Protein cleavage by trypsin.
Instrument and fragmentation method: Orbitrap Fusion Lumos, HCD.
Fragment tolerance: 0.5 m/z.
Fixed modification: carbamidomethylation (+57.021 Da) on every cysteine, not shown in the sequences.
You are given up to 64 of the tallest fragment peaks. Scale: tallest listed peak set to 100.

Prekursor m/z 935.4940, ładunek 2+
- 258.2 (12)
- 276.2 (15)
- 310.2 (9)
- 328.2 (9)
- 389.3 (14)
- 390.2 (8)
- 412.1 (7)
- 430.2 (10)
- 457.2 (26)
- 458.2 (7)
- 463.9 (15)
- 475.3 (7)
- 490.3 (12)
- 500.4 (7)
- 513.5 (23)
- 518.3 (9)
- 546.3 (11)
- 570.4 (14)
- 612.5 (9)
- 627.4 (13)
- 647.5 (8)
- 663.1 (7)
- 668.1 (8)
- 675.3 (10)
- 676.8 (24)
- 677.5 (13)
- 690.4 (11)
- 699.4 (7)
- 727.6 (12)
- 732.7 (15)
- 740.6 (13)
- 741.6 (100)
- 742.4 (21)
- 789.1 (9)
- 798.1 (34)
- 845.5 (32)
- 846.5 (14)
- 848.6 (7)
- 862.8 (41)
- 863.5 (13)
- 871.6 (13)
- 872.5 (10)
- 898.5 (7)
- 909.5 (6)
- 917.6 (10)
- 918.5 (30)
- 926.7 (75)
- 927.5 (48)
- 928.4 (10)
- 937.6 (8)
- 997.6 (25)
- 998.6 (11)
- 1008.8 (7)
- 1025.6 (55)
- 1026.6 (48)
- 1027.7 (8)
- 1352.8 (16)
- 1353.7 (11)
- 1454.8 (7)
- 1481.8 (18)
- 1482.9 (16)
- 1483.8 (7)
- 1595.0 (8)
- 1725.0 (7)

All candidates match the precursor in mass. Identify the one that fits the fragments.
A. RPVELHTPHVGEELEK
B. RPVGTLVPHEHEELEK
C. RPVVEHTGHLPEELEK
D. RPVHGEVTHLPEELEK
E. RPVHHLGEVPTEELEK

E fits best. How many b and y ions match? 13 for A, 12 for B, 12 for C, 14 for D and 21 for E.

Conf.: 99%
Fragment annotation: {"y2-H2O": 258.2, "y2": 276.2, "y3": 389.3, "b8++ or y8-H2O++": 463.9, "b4": 490.3, "y4-H2O": 500.4, "b9++": 513.5, "y4": 518.3, "b11++": 612.5, "b5": 627.4, "y5": 647.5, "b6": 740.6, "b13++": 741.6, "b14++": 798.1, "y7": 845.5, "y7 isotope": 846.5, "y15-H2O++": 848.6, "b15++": 862.8, "a8": 898.5, "b8-NH3": 909.5, "prec-H2O++": 926.7, "a9": 997.6, "b9": 1025.6, "b12": 1352.8, "b12 isotope": 1353.7, "b13": 1481.8, "b13 isotope": 1482.9, "b14": 1595.0}